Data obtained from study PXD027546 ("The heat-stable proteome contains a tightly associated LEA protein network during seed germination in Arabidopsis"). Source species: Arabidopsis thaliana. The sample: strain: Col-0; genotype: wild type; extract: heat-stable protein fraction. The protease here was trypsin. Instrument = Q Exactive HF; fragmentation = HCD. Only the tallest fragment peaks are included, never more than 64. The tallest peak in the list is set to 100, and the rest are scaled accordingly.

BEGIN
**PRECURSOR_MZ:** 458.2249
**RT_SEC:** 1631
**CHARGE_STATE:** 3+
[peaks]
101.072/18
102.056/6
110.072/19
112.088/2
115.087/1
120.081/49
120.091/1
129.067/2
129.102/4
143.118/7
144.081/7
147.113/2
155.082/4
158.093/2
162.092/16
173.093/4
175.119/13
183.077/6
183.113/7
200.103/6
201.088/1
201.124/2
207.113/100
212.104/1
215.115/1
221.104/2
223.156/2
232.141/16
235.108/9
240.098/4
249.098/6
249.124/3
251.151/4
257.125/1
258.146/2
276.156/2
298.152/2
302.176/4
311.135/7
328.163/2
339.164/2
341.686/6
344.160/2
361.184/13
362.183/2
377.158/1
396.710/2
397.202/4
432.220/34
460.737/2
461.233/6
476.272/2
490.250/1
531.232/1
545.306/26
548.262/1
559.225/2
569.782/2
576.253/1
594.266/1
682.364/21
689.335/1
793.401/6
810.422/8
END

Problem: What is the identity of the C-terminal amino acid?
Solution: Arginine, R.

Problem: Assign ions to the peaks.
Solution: y1 +R (175.119) | y2 +G (232.141) | y3 +E (361.184) | y4 +A (432.220) | y5 +L (545.306) | y6 +H (682.364) | y6^2 (341.686) | y7 +Q (810.422) | y10^2 +EAQ (569.782) | b2 +SF (235.108) | y1-17 (158.093) | y2-17 (215.115) | y3-17 (344.160) | y7-17 (793.401) | y7-18^2 (396.710) | y7-17^2 (397.202) | y8-18^2 (460.737) | y8-17^2 (461.233) | a2 (207.113) | EA-28 internal (173.093) | EA-18 internal (183.077) | AQ internal (200.103) | EA internal (201.088) | HL-28 internal (223.156) | HL internal (251.151) | QQ internal (257.125) | AQQ internal (328.163) | immonium Q (101.072) | immonium E (102.056) | immonium H (110.072) | immonium R-17 (112.088) | immonium F (120.081)

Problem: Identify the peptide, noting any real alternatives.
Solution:
- SFEAQQHLAEGR (prob. 99%)